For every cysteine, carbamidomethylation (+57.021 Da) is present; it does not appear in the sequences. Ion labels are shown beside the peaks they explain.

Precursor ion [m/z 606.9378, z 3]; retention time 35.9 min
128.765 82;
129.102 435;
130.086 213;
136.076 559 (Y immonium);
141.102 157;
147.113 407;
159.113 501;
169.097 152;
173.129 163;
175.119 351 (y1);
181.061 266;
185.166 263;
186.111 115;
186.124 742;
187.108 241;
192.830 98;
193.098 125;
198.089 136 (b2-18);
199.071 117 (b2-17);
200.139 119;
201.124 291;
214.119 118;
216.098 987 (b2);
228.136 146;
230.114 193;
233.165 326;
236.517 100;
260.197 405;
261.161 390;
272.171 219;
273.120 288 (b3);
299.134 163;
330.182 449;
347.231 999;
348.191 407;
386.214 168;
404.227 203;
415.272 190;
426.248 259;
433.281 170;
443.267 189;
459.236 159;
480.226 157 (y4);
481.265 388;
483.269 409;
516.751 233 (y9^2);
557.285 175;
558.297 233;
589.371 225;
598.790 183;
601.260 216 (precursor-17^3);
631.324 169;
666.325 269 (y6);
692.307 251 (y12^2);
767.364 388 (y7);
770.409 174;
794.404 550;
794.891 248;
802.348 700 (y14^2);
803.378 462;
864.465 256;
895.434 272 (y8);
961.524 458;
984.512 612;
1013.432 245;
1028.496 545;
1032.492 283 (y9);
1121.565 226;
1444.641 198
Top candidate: SQGYGYMHQTSVSSMR
Assignment confidence: almost certain
Other contenders: none
PTMs: none
Theoretical neutral mass: 1817.7825 Da
Organism: Mus musculus
Residues the ladder does not order: S1-Q2, G5-M7, S11-V12, S13-M15

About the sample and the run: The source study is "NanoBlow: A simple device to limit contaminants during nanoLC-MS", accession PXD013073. The origin of the sample is Mus musculus. Conditions of this sample: material: brain tryptic digest; dose: 100 ng peptide injected. Digest: trypsin. Run on Q Exactive, fragmented with HCD.